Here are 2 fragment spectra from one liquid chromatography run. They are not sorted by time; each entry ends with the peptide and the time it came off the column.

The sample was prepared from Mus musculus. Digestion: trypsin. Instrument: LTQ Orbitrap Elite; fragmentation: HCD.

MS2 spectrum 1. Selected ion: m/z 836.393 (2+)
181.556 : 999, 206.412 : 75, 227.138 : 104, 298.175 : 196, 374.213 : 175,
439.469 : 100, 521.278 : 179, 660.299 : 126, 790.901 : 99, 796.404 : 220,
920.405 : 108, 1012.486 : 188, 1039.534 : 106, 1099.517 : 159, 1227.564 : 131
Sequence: [Acetyl]-ALAM[Oxidation]QSSEFQFAQR (prob. 99%)
Peak assignments: y3 (374.213), y4 (521.278), y6 (796.404), y8 (1012.486), y9 (1099.517), y10 (1227.564), b2 (227.138), b3 (298.175), b6 (660.299)
Retention time: 98.0 min

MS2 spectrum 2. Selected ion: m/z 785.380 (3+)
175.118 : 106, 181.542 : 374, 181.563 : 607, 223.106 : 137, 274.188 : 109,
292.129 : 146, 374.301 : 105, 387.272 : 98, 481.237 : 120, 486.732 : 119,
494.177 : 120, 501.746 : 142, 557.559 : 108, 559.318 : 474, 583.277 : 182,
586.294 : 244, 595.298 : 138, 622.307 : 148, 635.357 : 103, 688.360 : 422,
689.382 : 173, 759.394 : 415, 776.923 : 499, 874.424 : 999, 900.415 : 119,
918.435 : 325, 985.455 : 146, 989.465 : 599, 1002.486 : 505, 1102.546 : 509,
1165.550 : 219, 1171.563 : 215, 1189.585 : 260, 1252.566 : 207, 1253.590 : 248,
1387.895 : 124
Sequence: EFQREDIALSYQDAEGDLVR (prob. 99%)
Peak assignments: y1 (175.118), y2 (274.188), y3 (387.272), y5 (559.318), y6 (688.360), y7 (759.394), y8 (874.424), y9 (1002.486), y9^2 (501.746), y10 (1165.550), y10^2 (583.277), y11 (1252.566), b7 (918.435), b8 (989.465), b9 (1102.546), b10 (1189.585), b10^2 (595.298), y9-NH3 (985.455), b7-H2O (900.415), b8-NH3^2 (486.732), b10-H2O (1171.563), b10-H2O^2 (586.294), int(YQ) (292.129)
Retention time: 88.5 min